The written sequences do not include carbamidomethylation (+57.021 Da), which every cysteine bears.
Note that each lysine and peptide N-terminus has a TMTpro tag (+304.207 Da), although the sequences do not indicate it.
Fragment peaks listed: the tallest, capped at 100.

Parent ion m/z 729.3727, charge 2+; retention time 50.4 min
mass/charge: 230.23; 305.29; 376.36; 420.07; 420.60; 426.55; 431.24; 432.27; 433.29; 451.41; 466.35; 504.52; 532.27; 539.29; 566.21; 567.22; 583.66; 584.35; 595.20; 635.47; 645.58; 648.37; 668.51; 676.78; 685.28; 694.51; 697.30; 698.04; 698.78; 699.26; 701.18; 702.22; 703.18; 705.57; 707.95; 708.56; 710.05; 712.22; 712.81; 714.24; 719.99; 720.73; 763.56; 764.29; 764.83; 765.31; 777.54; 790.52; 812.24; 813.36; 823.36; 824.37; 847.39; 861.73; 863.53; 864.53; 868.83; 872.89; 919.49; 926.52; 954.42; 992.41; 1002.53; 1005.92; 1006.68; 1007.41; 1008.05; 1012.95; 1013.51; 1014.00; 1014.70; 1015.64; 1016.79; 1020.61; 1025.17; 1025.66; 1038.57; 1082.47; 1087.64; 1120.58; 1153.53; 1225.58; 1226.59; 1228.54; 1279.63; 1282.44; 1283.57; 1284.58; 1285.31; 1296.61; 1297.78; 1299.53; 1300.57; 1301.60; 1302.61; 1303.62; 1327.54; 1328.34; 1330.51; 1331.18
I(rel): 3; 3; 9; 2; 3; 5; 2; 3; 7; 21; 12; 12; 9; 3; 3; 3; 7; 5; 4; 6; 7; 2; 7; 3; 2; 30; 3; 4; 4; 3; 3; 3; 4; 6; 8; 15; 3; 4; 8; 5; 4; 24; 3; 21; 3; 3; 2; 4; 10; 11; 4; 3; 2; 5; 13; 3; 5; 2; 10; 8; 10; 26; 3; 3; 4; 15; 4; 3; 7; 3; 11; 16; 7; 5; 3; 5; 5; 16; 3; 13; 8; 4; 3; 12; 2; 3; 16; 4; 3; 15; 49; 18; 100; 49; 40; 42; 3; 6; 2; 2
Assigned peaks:
y3: 466.35
y4: 595.20
y5: 694.51
y6: 823.36
y7: 954.42
y8: 1082.47
b1: 376.36
b2: 504.52
b3: 635.47
b4: 764.29
b5: 863.53
b6: 992.41
b7: 1120.58
b8: 1283.57
precursor-H2O^2: 720.73
y6+i: 824.37
b5+i: 864.53
b8+i: 1284.58
Top hit: AQMEVEQYR
Match confidence: near certain
Chemical formula: C56[13C]7H101N15[15N]2O20S; Calculated monoisotopic mass: 1456.7305 Da; Mass error: +0.2 ppm; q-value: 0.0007; Protein match: V-type proton ATPase subunit G 2 (Atp6v1g2, Q9WTT4); Observed mass: 1456.731 Da; Peptide ends: one end was not made by the enzyme

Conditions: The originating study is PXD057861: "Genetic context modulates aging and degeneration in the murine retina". Taxon: Mus musculus. The sample: material: retina; mixed conditions: nine mouse strains at 4, 12 and 18 months, both sexes, plus pooled carrier channel. Proteins were subjected to digestion with trypsin. Instrument = Orbitrap Eclipse; fragmentation = CID. Fragment m/z values are accurate only to about 0.5.